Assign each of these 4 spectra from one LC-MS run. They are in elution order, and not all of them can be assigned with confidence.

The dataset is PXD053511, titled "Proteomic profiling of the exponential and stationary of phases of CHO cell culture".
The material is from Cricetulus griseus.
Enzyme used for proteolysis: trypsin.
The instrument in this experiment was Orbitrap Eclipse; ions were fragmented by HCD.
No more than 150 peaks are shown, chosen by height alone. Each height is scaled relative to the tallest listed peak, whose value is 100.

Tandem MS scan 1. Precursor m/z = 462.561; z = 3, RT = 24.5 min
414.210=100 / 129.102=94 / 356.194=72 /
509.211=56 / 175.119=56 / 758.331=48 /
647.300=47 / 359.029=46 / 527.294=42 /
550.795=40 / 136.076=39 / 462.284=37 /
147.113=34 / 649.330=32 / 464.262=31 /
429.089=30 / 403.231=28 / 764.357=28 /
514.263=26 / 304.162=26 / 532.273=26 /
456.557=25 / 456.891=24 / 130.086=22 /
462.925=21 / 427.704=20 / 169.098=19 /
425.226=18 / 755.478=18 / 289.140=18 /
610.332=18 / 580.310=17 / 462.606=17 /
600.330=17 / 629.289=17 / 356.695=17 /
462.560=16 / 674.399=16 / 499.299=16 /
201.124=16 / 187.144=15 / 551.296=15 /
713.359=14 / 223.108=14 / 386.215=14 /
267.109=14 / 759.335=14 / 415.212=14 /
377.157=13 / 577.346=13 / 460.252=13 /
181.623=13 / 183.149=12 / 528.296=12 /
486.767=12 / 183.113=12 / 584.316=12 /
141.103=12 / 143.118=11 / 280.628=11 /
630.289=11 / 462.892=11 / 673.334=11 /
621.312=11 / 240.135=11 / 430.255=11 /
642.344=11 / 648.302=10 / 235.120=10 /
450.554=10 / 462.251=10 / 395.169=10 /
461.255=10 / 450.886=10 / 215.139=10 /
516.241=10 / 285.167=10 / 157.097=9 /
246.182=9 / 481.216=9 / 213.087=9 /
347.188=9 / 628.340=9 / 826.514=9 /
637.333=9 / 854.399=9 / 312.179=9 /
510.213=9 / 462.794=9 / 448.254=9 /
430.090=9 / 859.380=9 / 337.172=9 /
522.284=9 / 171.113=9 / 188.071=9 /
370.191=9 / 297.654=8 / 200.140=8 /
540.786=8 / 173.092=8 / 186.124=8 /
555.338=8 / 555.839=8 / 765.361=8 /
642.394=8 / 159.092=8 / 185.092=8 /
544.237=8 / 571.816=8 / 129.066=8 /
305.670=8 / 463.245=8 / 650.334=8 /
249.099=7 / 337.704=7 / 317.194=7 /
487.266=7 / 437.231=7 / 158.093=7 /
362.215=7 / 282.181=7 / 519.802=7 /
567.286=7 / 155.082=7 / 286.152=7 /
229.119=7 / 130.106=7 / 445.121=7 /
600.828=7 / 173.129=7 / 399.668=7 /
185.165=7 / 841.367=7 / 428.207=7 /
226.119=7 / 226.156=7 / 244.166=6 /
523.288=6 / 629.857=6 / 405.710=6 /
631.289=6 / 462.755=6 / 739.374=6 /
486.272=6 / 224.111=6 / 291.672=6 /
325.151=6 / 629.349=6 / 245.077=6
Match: RAGELTE(-18.01)DEVER, about even, 45% / RAGELT(-18.01)EDEVER, less likely, 30% / RAGELTED(-18.01)EVER, less likely, 10%
What each peak is, assuming the first: 158.093 [y1-NH3], 175.119 [y1], 285.167 [b3], 286.152 [y2-H2O], 304.162 [y2], 305.670 [b6-H2O++], 370.191 [b7++], 386.215 [a4], 403.231 [y3], 414.210 [b4], 415.212 [b4 13C], 427.704 [b8++], 428.207 [b8++ 13C], 456.557 [precursor-H2O+++], 456.891 [precursor-H2O+++ 13C], 462.560 [precursor+++], 499.299 [a5], 514.263 [y4-H2O], 527.294 [b5], 528.296 [b5 13C], 532.273 [y4], 610.332 [b6-H2O], 628.340 [b6], 629.289 [y5-H2O], 629.349 [b6 13C], 630.289 [y5-H2O 13C], 631.289 [y5-H2O 13C2], 647.300 [y5], 648.302 [y5 13C], 739.374 [b7], 758.331 [y6], 759.335 [y6 13C], 841.367 [y7-H2O], 854.399 [b8], 859.380 [y7]

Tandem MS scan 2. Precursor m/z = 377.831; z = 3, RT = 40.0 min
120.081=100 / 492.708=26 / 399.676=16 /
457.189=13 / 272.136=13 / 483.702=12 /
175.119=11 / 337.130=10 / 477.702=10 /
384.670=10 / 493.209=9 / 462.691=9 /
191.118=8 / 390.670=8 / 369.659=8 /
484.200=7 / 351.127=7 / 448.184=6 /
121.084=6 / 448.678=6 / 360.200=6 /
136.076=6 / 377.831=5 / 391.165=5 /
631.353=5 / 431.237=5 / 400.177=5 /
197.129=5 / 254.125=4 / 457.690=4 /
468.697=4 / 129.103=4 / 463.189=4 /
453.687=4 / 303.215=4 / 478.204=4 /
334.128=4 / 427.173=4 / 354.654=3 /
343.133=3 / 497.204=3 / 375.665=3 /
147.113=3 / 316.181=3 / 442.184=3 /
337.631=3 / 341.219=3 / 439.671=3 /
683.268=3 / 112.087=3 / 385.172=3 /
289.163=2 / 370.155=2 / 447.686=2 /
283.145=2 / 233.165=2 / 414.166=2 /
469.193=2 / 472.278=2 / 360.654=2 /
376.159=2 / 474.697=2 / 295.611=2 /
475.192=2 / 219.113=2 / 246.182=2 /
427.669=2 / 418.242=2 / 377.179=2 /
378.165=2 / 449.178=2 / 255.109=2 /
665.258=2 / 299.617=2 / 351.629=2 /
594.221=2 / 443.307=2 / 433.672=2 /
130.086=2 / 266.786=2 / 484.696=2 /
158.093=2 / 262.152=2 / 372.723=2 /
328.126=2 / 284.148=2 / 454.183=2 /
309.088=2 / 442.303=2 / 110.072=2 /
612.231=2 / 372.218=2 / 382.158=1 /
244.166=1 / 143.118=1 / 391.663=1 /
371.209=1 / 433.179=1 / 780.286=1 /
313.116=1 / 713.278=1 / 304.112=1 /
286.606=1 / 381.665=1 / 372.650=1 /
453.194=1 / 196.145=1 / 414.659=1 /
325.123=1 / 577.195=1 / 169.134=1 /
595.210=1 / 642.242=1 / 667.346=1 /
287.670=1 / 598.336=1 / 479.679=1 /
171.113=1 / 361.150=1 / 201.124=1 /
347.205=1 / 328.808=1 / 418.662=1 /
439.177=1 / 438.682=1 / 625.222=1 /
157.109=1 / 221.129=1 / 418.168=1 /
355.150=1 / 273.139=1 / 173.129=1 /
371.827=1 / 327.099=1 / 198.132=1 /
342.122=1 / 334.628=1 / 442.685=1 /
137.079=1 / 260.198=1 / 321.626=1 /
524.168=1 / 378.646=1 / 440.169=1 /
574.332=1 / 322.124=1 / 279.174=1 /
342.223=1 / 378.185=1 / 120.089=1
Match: FADLSEAANR plus a calcium ion in place of two protons (+37.947 Da), site not determined, highly likely, 90%
What each peak is: 112.087 [Imm-R-NH3], 120.081 [Imm-F], 121.084 [Imm-F 13C], 157.109 [y1-H2O], 158.093 [y1-NH3], 173.129 [internal LS-CO], 175.119 [y1], 191.118 [a2], 201.124 [internal LS], 219.113 [b2], 266.786 [y7+++], 272.136 [y2-NH3], 273.139 [y2-NH3 13C], 289.163 [y2], 299.617 [y5++], 328.808 [y9+++], 334.128 [y6-H2O++], 334.628 [y6-H2O++ 13C], 343.133 [y6++], 360.200 [y3], 371.827 [precursor-H2O+++], 377.831 [precursor+++], 378.165 [precursor+++ 13C], 390.670 [y7-H2O++], 391.165 [y7-NH3++], 391.663 [y7-NH3++ 13C], 399.676 [y7++], 400.177 [y7++ 13C], 431.237 [y4], 448.184 [y8-H2O++], 448.678 [y8-NH3++], 449.178 [y8-NH3++ 13C], 457.189 [y8++], 457.690 [y8++ 13C], 483.702 [y9-H2O++], 484.200 [y9-H2O++ 13C], 492.708 [y9++], 493.209 [y9++ 13C]

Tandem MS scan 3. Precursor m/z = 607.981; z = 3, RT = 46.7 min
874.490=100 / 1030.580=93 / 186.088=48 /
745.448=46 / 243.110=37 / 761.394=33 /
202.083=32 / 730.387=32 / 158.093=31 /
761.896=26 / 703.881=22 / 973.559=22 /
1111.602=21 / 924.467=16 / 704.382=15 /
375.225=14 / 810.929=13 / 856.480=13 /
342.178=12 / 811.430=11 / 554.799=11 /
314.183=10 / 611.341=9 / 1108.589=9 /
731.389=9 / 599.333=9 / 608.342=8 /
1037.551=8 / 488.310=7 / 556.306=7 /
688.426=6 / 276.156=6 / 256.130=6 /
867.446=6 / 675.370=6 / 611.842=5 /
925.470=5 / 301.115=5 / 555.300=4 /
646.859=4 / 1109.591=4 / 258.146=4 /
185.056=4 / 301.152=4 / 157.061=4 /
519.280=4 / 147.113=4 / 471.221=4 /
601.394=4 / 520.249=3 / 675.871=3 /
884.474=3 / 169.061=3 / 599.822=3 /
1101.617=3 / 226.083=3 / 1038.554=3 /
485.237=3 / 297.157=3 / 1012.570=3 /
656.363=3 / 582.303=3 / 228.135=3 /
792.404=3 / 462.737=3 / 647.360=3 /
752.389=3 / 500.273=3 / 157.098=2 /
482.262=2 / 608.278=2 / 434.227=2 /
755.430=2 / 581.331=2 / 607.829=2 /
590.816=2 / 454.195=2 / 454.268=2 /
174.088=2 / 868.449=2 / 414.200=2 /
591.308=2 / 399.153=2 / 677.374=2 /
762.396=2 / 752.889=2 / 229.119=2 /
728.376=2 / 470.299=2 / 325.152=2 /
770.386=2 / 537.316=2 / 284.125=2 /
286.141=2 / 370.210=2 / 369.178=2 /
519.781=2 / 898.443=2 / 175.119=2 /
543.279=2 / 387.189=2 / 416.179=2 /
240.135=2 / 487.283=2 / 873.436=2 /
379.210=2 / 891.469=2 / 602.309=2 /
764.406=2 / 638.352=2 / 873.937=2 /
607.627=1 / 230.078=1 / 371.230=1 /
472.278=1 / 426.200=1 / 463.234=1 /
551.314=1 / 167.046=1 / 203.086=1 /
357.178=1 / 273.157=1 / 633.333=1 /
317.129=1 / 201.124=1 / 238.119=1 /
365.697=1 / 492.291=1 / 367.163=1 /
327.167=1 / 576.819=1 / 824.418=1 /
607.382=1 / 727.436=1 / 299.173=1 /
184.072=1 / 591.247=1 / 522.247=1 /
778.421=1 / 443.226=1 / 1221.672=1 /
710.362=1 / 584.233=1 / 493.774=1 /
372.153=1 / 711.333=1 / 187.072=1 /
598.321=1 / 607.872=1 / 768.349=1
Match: SNVN(+0.98)GGAIALGHPLGGSGSR, almost certain, 99%
Intensity explained: 43%
What each peak is: 158.093 [y1-NH3], 174.088 [a2], 175.119 [y1], 184.072 [b2-H2O], 185.056 [b2-NH3], 186.088 [internal GGA], 202.083 [b2], 203.086 [b2 13C], 228.135 [internal LGG], 230.078 [internal N(+0.98)GG], 273.157 [a3], 284.125 [b3-NH3], 299.173 [internal GGAI], 301.115 [internal N(+0.98)GGA], 301.152 [b3], 365.697 [y8++], 379.210 [internal ALGH], 399.153 [b4-NH3], 416.179 [b4], 434.227 [y9++], 462.737 [y10++], 519.280 [y11++], 519.781 [y11++ 13C], 520.249 [y6], 554.799 [y12++], 555.300 [y12++ 13C], 584.233 [b7-NH3], 602.309 [precursor-NH3+++], 611.341 [y13++], 611.842 [y13++ 13C], 633.333 [y7], 638.352 [y14-NH3++], 646.859 [y14++], 647.360 [y14++ 13C], 675.370 [y15++], 675.871 [y15++ 13C], 703.881 [y16++], 704.382 [y16++ 13C], 730.387 [y8], 731.389 [y8 13C], 752.389 [b17++], 752.889 [b17++ 13C], 761.394 [y17++], 761.896 [y17++ 13C], 762.396 [y17++ 13C2], 768.349 [b9-NH3], 810.929 [y18++], 811.430 [y18++ 13C], 824.418 [b19++], 867.446 [y9], 868.449 [y9 13C], 924.467 [y10], 925.470 [y10 13C], 1037.551 [y11], 1038.554 [y11 13C], 1108.589 [y12], 1109.591 [y12 13C], 1221.672 [y13]

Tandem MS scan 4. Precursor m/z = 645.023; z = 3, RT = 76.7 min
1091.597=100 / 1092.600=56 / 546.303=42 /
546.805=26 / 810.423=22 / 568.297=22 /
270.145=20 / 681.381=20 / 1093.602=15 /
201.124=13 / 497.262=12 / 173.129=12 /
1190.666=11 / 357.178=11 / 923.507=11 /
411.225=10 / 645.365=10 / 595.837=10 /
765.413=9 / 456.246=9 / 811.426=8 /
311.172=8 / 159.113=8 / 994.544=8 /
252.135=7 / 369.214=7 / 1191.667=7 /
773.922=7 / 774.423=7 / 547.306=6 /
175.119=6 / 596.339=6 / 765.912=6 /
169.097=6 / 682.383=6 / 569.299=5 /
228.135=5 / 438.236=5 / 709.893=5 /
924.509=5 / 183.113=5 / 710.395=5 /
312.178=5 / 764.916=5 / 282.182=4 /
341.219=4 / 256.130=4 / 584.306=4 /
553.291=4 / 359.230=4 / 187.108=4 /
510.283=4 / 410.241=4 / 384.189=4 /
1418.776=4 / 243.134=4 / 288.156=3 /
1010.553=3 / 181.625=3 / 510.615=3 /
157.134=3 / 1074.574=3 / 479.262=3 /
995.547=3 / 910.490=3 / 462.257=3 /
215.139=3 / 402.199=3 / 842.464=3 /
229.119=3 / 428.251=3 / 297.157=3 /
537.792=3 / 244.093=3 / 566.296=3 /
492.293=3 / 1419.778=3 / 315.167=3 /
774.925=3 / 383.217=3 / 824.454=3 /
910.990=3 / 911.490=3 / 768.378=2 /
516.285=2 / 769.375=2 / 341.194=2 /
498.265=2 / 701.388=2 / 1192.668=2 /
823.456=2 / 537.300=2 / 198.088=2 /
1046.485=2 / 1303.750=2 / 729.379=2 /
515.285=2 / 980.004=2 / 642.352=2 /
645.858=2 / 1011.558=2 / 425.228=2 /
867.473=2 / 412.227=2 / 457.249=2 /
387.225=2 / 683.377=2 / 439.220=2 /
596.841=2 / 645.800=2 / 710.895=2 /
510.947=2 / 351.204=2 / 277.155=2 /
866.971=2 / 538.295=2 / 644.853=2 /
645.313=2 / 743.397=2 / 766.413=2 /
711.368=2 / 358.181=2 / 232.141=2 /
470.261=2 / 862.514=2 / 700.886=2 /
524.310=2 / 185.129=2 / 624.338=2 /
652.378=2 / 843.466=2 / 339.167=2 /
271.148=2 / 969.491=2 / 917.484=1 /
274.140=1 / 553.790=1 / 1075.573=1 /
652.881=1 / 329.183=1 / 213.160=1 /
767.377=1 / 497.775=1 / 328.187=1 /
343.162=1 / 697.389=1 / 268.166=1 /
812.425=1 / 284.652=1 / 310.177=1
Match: ISSVQS(+27.99)IVPALEIANAHR, highly likely, 90%
Intensity explained: 84%
What each peak is: 157.134 [internal AL-CO], 159.113 [internal SV-CO], 169.097 [internal PA], 173.129 [a2], 175.119 [y1], 183.113 [b2-H2O], 185.129 [internal AL], 187.108 [internal SV], 201.124 [b2], 213.160 [internal IV], 215.139 [internal LE-CO], 228.135 [internal VQ], 229.119 [internal S(+27.99)I], 243.134 [internal LE], 244.093 [internal QS(+27.99)], 256.130 [internal SSV-H2O], 268.166 [internal VPA], 270.145 [b3-H2O], 271.148 [b3-H2O 13C], 274.140 [internal SSV], 282.182 [internal PAL], 284.652 [y5++], 288.156 [b3], 297.157 [internal SVQ-H2O], 310.177 [internal S(+27.99)IV-H2O], 315.167 [internal SVQ], 328.187 [internal S(+27.99)IV], 339.167 [internal QS(+27.99)I-H2O], 341.194 [y6++], 343.162 [internal VQS(+27.99)], 357.178 [internal QS(+27.99)I], 358.181 [internal QS(+27.99)I 13C], 359.230 [a4], 369.214 [b4-H2O], 383.217 [y3], 387.225 [b4], 402.199 [internal SSVQ], 411.225 [internal PALE], 412.227 [internal PALE 13C], 456.246 [internal VQS(+27.99)I], 457.249 [internal VQS(+27.99)I 13C], 462.257 [y8++], 497.262 [y4], 497.775 [y9++], 498.265 [y4 13C], 515.285 [b5], 524.310 [internal PALEI], 537.300 [y10-H2O++], 537.792 [y10-NH3++], 538.295 [y10-NH3++ 13C], 546.303 [y10++], 546.805 [y10++ 13C], 547.306 [y10++ 13C2], 568.297 [y5], 569.299 [y5 13C], 595.837 [y11++], 596.339 [y11++ 13C], 596.841 [y11++ 13C2], 652.378 [y12++], 652.881 [y12++ 13C], 681.381 [y6], 682.383 [y6 13C], 700.886 [y13-H2O++], 701.388 [y13-H2O++ 13C], 709.893 [y13++], 710.395 [y13++ 13C], 710.895 [y13++ 13C2], 743.397 [b7], 764.916 [y14-H2O++], 765.413 [y14-NH3++], 765.912 [y14-NH3++ 13C], 766.413 [y14-NH3++ 13C2], 773.922 [y14++], 774.423 [y14++ 13C], 774.925 [y14++ 13C2], 810.423 [y7], 811.426 [y7 13C], 812.425 [y7 13C2], 823.456 [y15++], 824.454 [b8-H2O], 842.464 [b8], 843.466 [b8 13C], 866.971 [y16++], 867.473 [y16++ 13C], 910.490 [y17++], 910.990 [y17++ 13C], 911.490 [y17++ 13C2], 923.507 [y8], 924.509 [y8 13C], 994.544 [y9], 995.547 [y9 13C], 1010.553 [b10], 1011.558 [b10 13C], 1074.574 [y10-NH3], 1075.573 [y10-NH3 13C], 1091.597 [y10], 1092.600 [y10 13C], 1093.602 [y10 13C2], 1190.666 [y11], 1191.667 [y11 13C], 1192.668 [y11 13C2], 1303.750 [y12], 1418.776 [y13], 1419.778 [y13 13C]